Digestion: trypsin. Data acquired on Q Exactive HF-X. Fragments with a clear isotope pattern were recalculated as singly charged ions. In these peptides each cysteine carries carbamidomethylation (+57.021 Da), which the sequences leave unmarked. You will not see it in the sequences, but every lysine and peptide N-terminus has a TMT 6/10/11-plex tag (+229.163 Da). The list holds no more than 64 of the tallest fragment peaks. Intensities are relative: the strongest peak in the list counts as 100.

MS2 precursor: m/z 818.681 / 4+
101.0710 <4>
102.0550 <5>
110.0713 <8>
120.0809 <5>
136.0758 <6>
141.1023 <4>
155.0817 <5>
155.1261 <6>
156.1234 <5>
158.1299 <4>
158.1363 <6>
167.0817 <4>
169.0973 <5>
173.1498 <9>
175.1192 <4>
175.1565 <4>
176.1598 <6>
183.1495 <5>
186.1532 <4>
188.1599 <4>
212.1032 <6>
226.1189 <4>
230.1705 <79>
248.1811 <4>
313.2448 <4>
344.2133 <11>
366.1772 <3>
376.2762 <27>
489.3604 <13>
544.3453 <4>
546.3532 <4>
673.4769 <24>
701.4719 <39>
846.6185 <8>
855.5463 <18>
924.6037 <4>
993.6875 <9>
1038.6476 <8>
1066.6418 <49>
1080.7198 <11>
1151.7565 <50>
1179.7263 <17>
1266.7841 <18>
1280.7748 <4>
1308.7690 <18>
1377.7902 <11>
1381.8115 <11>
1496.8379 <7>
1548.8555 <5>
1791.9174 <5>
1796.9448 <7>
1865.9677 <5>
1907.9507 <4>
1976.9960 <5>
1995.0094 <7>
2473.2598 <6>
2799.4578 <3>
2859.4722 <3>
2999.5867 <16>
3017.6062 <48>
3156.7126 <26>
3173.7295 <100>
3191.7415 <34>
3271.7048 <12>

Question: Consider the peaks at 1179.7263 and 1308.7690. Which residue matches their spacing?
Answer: A gap of 129.0427 fits glutamate (E), residue mass 129.0426.

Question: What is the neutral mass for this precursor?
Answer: A neutral mass of 3270.695 Da follows from (m/z − 1.00728) × 4.

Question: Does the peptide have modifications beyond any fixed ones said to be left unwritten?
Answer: Yes. What should be reported: phosphorylation on S9.

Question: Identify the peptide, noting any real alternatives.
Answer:
1. NKPGPNIES[+79.9663]GNEDDDASFKIK (prob. 0.99)

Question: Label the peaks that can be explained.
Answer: immonium E 102.0550 | immonium F 120.0809 | int. PG 155.0817 | int. PN 212.1032 | intact tag 230.1705 | b1+ 344.2133 | int. PGPN 366.1772 | y1+ 376.2762 | y2+ 489.3604 | a2+ 673.4769 | b2+ 701.4719 | y3+ 846.6185 | b4+ 855.5463 | y4+ 993.6875 | a6+ 1038.6476 | b6+ 1066.6418 | y5+ 1080.7198 | y6+ 1151.7565 | b7+ 1179.7263 | y7+ 1266.7841 | a8+ 1280.7748 | b8+ 1308.7690 | b9-H3PO4+ 1377.7902 | y8+ 1381.8115 | y9+ 1496.8379 | b11-H3PO4+ 1548.8555 | y12+ 1796.9448 | y13-H3PO4+ 1865.9677 | b14-H3PO4+ 1907.9507 | y14-H3PO4+ 1995.0094 | y19-H3PO4+ 2473.2598 | parent+ 3271.7048

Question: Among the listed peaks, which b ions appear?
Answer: b1, b2, b4, b6, b7 and b8.

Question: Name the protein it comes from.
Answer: Eukaryotic translation initiation factor 5B (EIF5B, O60841), residues 206 to 226.

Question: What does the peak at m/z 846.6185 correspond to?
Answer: m/z 846.6185 represents y3+, namely the last 3 residues (KIK), charge 1+.

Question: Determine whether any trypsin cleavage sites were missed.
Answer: The peptide has 1, after K19.